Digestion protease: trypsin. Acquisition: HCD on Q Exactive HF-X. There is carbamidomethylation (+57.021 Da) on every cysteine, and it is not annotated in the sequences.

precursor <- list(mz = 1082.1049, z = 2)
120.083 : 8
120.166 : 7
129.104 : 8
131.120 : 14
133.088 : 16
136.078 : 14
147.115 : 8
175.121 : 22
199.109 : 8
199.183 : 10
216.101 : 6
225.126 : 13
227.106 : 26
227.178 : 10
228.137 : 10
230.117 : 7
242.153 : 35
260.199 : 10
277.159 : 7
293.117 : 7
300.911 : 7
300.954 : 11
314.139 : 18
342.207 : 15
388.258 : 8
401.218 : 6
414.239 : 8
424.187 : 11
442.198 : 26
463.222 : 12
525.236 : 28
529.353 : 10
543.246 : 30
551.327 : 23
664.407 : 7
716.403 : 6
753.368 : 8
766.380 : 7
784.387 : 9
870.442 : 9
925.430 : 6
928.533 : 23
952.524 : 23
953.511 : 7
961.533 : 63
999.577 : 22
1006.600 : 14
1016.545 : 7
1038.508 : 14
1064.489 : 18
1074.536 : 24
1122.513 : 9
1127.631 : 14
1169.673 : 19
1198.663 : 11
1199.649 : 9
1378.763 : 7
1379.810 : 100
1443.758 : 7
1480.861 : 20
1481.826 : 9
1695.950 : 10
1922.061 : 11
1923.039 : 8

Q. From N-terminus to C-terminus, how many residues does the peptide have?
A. The peptide is 18 residues long.

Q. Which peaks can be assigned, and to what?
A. 147.12 is y1 +K, 260.20 is y2 +I, 388.26 is y3 +Q, 551.33 is y4 +Y, 664.41 is y5 +I, 1006.60 is y8 +TQL, 1169.67 is y9 +Y, 1379.81 is y11 +PI, 1480.86 is y12 +T, 1695.95 is y14 +SQ, 1922.06 is y16 +PE, 961.53 is y16++, 242.15 is b2 +IQ, 784.39 is b7, 129.10 is y1-H2O, 952.52 is y16-H2O++, 1016.55 is y17-H2O++, 225.13 is b2-NH3, 766.38 is b7-H2O, 199.11 is internal-TP, 199.18 is internal-LI-CO, 216.10 is internal-SQ, 227.11 is internal-PE, 227.18 is internal-LI, 230.12 is internal-QT, 277.16 is internal-IY, 314.14 is internal-PES, 442.20 is internal-QPES, 543.25 is internal-PESQT, 716.40 is internal-PIYTQL, 136.08 is Imm-Y

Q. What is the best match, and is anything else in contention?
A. IQPESQTPIYTQLIYQIK
How sure: very high, 99%